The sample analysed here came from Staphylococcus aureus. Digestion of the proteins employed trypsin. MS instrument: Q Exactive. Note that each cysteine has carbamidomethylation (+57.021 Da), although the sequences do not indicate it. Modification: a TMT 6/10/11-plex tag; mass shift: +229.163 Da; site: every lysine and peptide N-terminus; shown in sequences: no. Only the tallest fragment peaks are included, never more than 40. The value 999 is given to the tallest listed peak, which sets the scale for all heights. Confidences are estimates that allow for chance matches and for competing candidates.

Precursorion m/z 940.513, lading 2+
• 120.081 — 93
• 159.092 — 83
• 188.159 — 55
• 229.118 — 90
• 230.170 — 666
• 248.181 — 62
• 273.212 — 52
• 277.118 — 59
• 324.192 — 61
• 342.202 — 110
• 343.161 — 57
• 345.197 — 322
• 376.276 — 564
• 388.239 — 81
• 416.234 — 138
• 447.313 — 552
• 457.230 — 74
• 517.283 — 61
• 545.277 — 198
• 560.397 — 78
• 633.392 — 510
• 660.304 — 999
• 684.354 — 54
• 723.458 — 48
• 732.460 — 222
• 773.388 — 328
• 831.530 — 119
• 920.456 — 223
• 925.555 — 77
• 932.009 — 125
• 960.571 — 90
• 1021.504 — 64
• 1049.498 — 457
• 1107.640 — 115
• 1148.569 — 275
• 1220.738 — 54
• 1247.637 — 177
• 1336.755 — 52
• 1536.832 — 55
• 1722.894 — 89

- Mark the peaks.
  imm F 120.081; imm W 159.092; internal DI 229.118; whole tag 230.170; internal FE 277.118; b1 345.197; y1 376.276; a2 388.239; b2 416.234; y2 447.313; a3 517.283; b3 545.277; y3 633.392; b4 660.304; y4 732.460; b5 773.388; y5 831.530; b6 920.456; parent-NH3++ 932.009; y6 960.571; a7 1021.504; b7 1049.498; y7 1107.640; b8 1148.569; b9 1247.637

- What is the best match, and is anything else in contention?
  DAEDIFEVVWAK
Assignment confidence: 99%
Runners-up: n/a

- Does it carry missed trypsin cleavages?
  No site was missed.

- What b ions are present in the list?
  b1, b2, b3, b4, b5, b6, b7, b8 and b9.